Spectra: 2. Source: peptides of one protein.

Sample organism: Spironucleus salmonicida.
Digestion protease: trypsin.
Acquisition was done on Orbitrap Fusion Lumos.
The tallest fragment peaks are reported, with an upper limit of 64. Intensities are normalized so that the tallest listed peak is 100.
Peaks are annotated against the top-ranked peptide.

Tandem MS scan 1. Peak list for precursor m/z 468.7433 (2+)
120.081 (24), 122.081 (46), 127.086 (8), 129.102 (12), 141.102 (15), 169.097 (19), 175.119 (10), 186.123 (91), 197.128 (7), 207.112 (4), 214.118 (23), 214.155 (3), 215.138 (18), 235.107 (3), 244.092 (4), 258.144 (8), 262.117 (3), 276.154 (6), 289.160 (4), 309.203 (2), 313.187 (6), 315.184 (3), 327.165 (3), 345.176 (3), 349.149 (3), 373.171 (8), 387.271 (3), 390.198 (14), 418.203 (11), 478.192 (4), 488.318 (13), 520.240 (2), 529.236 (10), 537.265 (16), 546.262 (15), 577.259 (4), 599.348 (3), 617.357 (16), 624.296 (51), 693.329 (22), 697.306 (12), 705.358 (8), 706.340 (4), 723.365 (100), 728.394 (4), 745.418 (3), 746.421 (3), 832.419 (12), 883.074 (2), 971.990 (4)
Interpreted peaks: 276.154 = y2 +EK, 390.198 = y3 +N, 537.265 = y4 +F, 624.296 = y5 +S, 723.365 = y6 +V, 214.118 = b2 +NV, 313.187 = b3 +V, 129.102 = y1-H2O, 258.144 = y2-H2O, 373.171 = y3-NH3, 520.240 = y4-NH3, 705.358 = y6-H2O, 706.340 = y6-NH3, 186.123 = a2, 207.112 = int. SF-CO, 235.107 = int. SF, 244.092 = int. NE, 262.117 = int. FN, 349.149 = int. SFN, 478.192 = int. SFNE, 120.081 = F immonium
Suggested sequence: NVVSFNEK (very strong)
Apparently also in the isolation window: ASKEQLQETLVR (3+, m/z 467.93): 175.119 = y1, 387.271 = y3, 488.318 = y4, 617.357 = y5, 745.418 = y6

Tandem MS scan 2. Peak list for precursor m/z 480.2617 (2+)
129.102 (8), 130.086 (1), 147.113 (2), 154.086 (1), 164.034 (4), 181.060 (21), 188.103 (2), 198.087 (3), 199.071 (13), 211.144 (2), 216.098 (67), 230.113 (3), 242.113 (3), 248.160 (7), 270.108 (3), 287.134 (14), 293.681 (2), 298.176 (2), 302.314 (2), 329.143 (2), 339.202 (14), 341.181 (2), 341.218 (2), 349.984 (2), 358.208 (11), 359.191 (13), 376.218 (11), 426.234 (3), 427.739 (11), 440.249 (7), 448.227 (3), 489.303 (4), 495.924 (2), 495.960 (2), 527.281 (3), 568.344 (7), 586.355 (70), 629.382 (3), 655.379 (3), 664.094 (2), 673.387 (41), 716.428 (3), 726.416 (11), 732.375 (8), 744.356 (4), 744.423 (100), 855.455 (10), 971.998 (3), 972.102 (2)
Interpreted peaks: 147.113 = y1 +K, 248.160 = y2 +T, 376.218 = y3 +Q, 489.303 = y4 +L, 586.355 = y5 +P, 293.681 = y5 2+, 673.387 = y6 +S, 744.423 = y7 +A, 216.098 = b2 +SQ, 287.134 = b3 +A, 129.102 = y1-H2O, 130.086 = y1-NH3, 358.208 = y3-H2O, 359.191 = y3-NH3, 568.344 = y5-H2O, 655.379 = y6-H2O, 726.416 = y7-H2O, 855.455 = y8-NH3, 427.739 = y8-H2O 2+, 198.087 = b2-H2O, 199.071 = b2-NH3, 270.108 = b3-NH3, 188.103 = a2, 211.144 = int. PL, 230.113 = int. QT, 298.176 = int. SPL, 339.202 = int. PLQ, 426.234 = int. SPLQ, 440.249 = int. PLQT
Suggested sequence: SQASPLQTK (very strong)

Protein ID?
TOG domain-containing protein (SS50377_15017, V6LKV5).

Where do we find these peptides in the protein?
SQASPLQTK (723-731), NVVSFNEK (1067-1074).

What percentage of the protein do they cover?
Sequence coverage is 1% (17 of 1440 residues).